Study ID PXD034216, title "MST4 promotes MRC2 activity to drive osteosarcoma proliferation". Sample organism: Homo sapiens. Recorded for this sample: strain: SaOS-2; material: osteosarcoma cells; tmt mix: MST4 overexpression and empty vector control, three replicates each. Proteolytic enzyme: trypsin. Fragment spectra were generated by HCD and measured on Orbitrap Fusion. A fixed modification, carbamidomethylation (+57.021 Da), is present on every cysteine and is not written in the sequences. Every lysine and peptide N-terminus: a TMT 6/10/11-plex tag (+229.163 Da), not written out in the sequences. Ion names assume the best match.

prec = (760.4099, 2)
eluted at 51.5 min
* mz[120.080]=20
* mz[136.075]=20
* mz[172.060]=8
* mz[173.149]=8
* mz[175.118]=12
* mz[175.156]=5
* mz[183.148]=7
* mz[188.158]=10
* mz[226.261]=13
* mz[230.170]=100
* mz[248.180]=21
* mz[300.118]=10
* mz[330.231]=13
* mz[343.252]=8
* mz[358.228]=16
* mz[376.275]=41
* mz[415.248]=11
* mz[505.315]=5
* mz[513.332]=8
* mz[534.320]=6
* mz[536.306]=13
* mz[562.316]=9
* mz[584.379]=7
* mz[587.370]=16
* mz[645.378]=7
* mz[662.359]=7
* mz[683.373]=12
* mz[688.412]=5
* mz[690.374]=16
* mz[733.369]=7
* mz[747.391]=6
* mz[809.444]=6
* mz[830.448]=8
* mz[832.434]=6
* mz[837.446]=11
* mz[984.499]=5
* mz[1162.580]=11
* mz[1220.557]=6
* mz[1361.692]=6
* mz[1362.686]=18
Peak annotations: y1 +K = 376.275, y2 +C = 536.306, y3 +F = 683.373, y4 +F = 830.448, y7 +GFQ = 1162.580, b1 +Q = 358.228, b2 +G = 415.248, b3 +F = 562.316, b4 +Q = 690.374, b5 +F = 837.446, b6 +F = 984.499, a1 = 330.231, a3 = 534.320, a5 = 809.444, immonium F = 120.080, intact tag = 230.170
Top hit: QGFQFFCK (99%)
Modified residues: only the fixed ones
Matched intensity: 57%
Bond coverage: 7 of 7
Organism: Homo sapiens
Neutral mass: 1518.805 Da